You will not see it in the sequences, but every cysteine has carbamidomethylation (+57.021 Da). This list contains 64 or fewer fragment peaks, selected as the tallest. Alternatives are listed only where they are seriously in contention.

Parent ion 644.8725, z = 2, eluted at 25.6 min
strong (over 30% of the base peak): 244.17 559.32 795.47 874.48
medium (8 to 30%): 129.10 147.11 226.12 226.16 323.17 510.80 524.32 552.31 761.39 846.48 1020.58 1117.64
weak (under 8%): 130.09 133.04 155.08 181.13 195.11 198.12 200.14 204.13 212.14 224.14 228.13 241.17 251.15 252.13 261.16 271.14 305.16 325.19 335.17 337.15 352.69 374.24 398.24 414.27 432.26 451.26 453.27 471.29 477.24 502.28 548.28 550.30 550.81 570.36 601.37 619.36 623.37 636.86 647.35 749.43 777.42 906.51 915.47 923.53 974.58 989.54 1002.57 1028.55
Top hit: (+43.01)-KPPQPQVGGLPK (0.99)
PTMs: carbamylation on the N-terminus; Molecular formula: C58H97N17O16; Mass error: +0.4 ppm; Explained intensity: 72%; From protein: PML-RARA-regulated adapter molecule 1 (PRAM1, Q96QH2); Location: 227-238; Taxon: Homo sapiens; Residues the ladder does not order: P5-Q6, G9-L10
Assigned peaks:
y11(2+)	559.32
y2	244.17
y8	795.47
y1-18	129.10
y10	1020.58
int(PQ)	226.12
int(PPQ)	323.17
y2-18	226.16
int(PQVGGL)	552.31
y10(2+)	510.80
y1	147.11
y11	1117.64
y5	471.29
int(PPQPQV)	647.35
b10-17	1028.55
y9	923.53
y6	570.36
y9-17	906.51
int(PQV)	325.19
y8(2+)	398.24
b2-17	252.13
int(PP)	195.11
int(PQ-28)	198.12
a2	241.17
b4-17	477.24
int(PPQPQ)	548.28
int(QV)	228.13
y11-17(2+)	550.81
y1-17	130.09
int(QV-28)	200.14
y10-17(2+)	502.28
b9-17	915.47
int(PQPQV)	550.30
b2-18	251.15
y4	414.27

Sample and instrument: The biological material was derived from Homo sapiens. Sample conditions: clinical group: histologically normal; time: adult; material: monocytes; extract: basic reversed-phase peptide fractionation; method: basic reversed-phase fractionation, LTQ Orbitrap Elite; fraction: 17. Digestion: trypsin. How were the ions fragmented? By HCD.